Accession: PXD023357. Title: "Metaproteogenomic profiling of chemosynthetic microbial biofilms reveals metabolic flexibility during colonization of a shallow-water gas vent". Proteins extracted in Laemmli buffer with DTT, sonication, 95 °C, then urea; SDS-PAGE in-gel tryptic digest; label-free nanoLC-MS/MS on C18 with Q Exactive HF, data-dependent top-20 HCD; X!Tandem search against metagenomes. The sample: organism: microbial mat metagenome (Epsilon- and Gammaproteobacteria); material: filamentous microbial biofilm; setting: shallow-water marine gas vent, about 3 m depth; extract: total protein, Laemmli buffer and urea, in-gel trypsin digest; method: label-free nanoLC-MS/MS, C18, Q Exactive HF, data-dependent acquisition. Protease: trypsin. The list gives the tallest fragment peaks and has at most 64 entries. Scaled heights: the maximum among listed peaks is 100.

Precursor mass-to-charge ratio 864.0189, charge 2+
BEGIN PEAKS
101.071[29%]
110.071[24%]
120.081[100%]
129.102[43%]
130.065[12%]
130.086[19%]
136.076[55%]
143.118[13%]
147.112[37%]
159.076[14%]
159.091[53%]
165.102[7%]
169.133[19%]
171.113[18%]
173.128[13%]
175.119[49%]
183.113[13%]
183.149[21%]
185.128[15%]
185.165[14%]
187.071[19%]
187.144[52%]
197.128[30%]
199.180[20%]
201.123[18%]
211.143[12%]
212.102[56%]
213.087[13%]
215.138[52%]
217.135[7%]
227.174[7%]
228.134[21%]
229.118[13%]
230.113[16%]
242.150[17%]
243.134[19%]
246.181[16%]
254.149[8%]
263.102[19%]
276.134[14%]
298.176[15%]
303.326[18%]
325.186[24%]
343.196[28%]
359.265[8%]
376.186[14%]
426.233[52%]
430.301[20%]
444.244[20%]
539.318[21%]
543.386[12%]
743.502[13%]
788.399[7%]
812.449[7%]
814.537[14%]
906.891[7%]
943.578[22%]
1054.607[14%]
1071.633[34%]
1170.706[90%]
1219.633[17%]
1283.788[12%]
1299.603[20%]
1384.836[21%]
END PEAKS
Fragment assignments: y1 = 147.112 | y2 = 246.181 | y3 = 359.265 | y4 = 430.301 | y5 = 543.386 | y7 = 743.502 | y8 = 814.537 | y9 = 943.578 | y10 = 1071.633 | y11 = 1170.706 | y12 = 1283.788 | y13 = 1384.836 | b2 = 215.138 | b3 = 343.196 | b4 = 444.244 | y1-H2O = 129.102 | y1-NH3 = 130.086 | y10-NH3 = 1054.607 | b2-H2O = 197.128 | b3-H2O = 325.186 | b4-H2O = 426.233 | b5-H2O = 539.318 | a2 = 187.144 | AS internal = 159.076 | SL-CO internal = 173.128 | SL-H2O internal = 183.113 | LA internal = 185.128 | LL-CO internal = 199.180 | SL internal = 201.123 | QT-H2O internal = 212.102 | LL internal = 227.174 | VQ internal = 228.134 | QT internal = 230.113 | LQ internal = 242.150 | Imm-Q = 101.071
Best hit: TLQTIVQEASLLAIVK (confidence 0.99)
Mods: none
Calculated mass: 1726.0240 Da
Precursor error: -0.5 ppm
Intensity explained: 59%
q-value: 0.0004
Order not fixed by the main ion series: T1-L2, S10-L11